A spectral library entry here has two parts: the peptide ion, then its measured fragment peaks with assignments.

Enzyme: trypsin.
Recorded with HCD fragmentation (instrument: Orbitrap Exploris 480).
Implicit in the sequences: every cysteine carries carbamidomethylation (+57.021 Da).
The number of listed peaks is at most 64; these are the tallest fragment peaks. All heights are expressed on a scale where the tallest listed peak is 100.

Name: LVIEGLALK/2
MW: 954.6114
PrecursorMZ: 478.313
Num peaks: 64
110.071 4
120.081 9
129.102 10 y1-H2O
130.086 4 y1-NH3
136.076 8
143.118 3 internal GL-CO
147.113 11 y1
171.113 2 internal GL
173.128 6
175.119 4
183.149 2
185.129 4 internal LA
185.165 100 a2
187.145 3
197.128 2
199.181 2
201.124 3
213.125 2
213.160 34 b2
215.139 6 internal IE-CO
227.176 1
230.151 2
242.150 8 internal GLA
242.186 2 y2-H2O
243.134 7 internal IE
244.166 2
250.119 4
260.197 10 y2
278.114 3
282.146 3 internal IEG-H2O
300.156 13 internal IEG
325.187 1
326.169 2
330.108 3
331.234 15 y3
347.135 12
353.182 5
355.234 3 internal GLAL
368.218 1
371.193 16 internal EGLA
385.244 5
404.102 1
406.119 3
413.240 5 internal IEGL
429.682 2
438.689 2
439.254 3
444.318 3 y4
450.107 2
456.281 9
466.265 3
484.277 14
498.338 2
501.339 25 y5
552.338 2
569.365 3
583.347 2
597.360 3
612.371 5 y6-H2O
630.382 33 y6
712.472 2
725.456 1 y7-H2O
743.466 73 y7
842.535 12 y8
Probability correct: 0.99

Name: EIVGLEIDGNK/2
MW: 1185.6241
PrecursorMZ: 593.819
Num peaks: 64
110.071 90
120.081 60
129.066 10
129.102 72 y1-H2O
130.086 17 y1-NH3
136.076 59
143.118 28
147.113 31 y1
157.097 11
157.133 10
158.092 8
159.091 8
167.093 9
171.113 18
173.129 14
175.119 38
185.165 17
186.124 8
195.088 21
197.129 24
199.108 12
199.181 23
201.124 18
209.140 8
211.144 8
213.159 8
215.139 100 a2
225.123 11 b2-H2O
226.119 8
227.103 15
227.176 10
229.118 8
235.120 15
237.136 9
243.134 41 b2
274.188 9
284.197 10
300.155 14 internal GLE
318.177 22 y3
324.192 10 b3-H2O
346.151 13
359.240 13
381.213 12 b4-H2O
399.223 10 b4
433.204 21 y4
546.288 21 y5
585.788 38
589.331 19
663.314 15
675.330 28 y6
678.357 8
788.415 14 y7
792.354 20
816.452 8
825.425 29
845.434 67 y8
905.440 19
931.485 16
944.504 40 y9
954.469 18
960.459 10
992.520 25
1051.520 37
1087.575 8
Probability correct: 0.99

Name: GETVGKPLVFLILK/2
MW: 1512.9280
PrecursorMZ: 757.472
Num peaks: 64
120.081 24 F immonium
129.102 71 y1-H2O
130.086 19 y1-NH3
147.113 39 y1
159.076 10 a2
173.128 14 internal TV-CO
186.124 47 internal GK
187.071 33 b2
201.123 6 internal TV
211.144 9 internal PL
234.145 8
242.187 6 y2-H2O
244.093 5
260.197 44 y2
261.160 5 internal FL
270.109 43 b3-H2O
285.193 9 internal VGK
288.119 66 b3
310.213 14 internal PLV
341.182 14
345.140 5
359.193 5 a4
360.228 6 internal LVF
369.177 24 b4-H2O
373.281 16 y3
387.188 7 b4
426.199 6 b5-H2O
457.281 17 internal PLVF
471.824 5 y8++
486.364 10 y4
495.330 6
514.792 7 b10++
542.370 10
570.364 37 internal PLVFL
572.305 5 b6
633.432 15 y5
642.397 6
655.453 5
664.438 9 y12++
683.448 30 internal PLVFLI
732.500 7 y6
755.482 12
782.442 5 b8
796.531 8
818.803 6
819.135 9
842.499 10
842.828 8
851.823 9
852.159 13
852.490 5
868.563 12
881.508 21 b9
932.534 9
932.866 10
933.200 6
942.637 100 y8
981.648 7
1028.576 33 b10
1070.730 8 y9
1127.754 41 y10
1141.660 30 b11
1226.827 6 y11
1254.745 13 b12
Probability correct: 0.99

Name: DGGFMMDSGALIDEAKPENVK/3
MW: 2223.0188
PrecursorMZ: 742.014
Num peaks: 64
110.071 6
120.081 100 F immonium
129.102 17 y1-H2O
130.086 5 y1-NH3
145.061 7 a2
147.113 10 y1
173.056 22 b2
177.102 12
185.056 8
187.090 7
203.118 7
212.067 4 b3-H2O
216.098 9 internal SGA
230.077 59 b3
235.094 8
242.077 6 internal DSG-H2O
242.150 5 internal GAL
247.075 5 internal MD
251.122 9
260.088 6 internal DSG
262.119 5 internal GGF
266.125 4
268.093 10
329.182 10 internal EAK
331.123 19 internal DSGA
341.145 5 internal PEN
349.151 28 a4
360.224 6 y3
377.146 25 b4
378.115 5 internal MMD
387.166 5
415.161 10
432.188 5
440.214 7 internal PENV
444.209 18 internal DEAK
462.165 11
508.186 6 b5
515.264 4 y9++
547.299 5
557.293 6
568.309 6 y5-H2O
571.806 7 y10++
575.248 10
586.319 73 y5
593.206 5
628.348 9 y11++
660.385 8
663.866 4 y12++
692.376 7 y13++
706.289 4
714.414 15 y6
735.893 12 y14++
785.452 14 y7
793.407 14 y15++
858.926 17 y16++
883.413 4
914.494 16 y8
924.447 8 y17++
972.583 4
1012.499 5 y9-NH3
1029.520 52 y9
1142.604 37 y10
1255.689 18 y11
1383.747 4 y13
Probability correct: 0.99

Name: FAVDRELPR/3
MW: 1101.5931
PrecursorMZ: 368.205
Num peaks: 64
110.071 3
112.087 2 R-NH3 immonium
115.087 2
120.081 100 F immonium
129.102 14
130.065 4
130.086 2
133.032 3
136.076 4
143.118 7 internal AV-CO
147.113 2
150.058 9
158.092 2 y1-NH3
159.092 6
171.113 1 internal AV
173.128 3
175.119 8 y1
191.118 10 a2
197.165 1
201.123 3
204.134 3
219.113 3 b2
221.128 3
231.098 3
235.107 2
238.635 3
242.186 2
255.145 5 y2-NH3
263.143 1
270.182 1
272.172 4 y2
276.167 1
283.144 3
319.111 2
335.703 14 y5++
341.267 3
344.181 1
379.210 2
385.255 3 y3
387.188 1
393.217 4 y6++
418.266 1
434.239 2 y7-NH3++
442.241 1 internal AVDR
442.751 31 y7++
448.265 1
472.275 2
476.262 6
478.269 62 y8++
492.293 4
514.300 3 y4
543.286 1
571.284 2
582.272 1
585.339 1
605.377 4
613.330 2
621.329 2
622.268 1
653.372 1 y5-NH3
656.372 2
684.366 5
768.399 9 y6-NH3
799.430 2
Probability correct: 0.99